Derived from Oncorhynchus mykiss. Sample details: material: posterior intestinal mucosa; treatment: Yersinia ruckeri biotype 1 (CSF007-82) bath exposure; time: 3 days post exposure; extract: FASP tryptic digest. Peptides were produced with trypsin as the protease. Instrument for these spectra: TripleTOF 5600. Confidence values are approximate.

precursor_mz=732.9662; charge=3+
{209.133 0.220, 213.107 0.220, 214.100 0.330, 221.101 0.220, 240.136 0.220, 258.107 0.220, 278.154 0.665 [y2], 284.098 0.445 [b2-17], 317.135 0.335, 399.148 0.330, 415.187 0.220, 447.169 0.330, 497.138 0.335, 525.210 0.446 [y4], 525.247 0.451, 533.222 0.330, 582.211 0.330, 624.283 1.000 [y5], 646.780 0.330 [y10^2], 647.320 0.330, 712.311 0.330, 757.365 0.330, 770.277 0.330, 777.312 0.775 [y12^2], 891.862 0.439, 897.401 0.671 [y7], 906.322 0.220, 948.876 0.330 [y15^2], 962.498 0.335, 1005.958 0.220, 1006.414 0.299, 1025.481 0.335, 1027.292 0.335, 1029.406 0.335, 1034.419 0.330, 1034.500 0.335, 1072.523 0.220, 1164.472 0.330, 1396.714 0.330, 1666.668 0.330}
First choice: WNDDLC[+57.0215]TEEHSWVC[+57.0215]SMK - 90%
Theoretical neutral mass: 2195.8711 Da
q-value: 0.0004
Order not shown by the fragments: W1-N2, D3-L5, C6-T7, E8-H10, S11-W12, C14-S15, M16-K17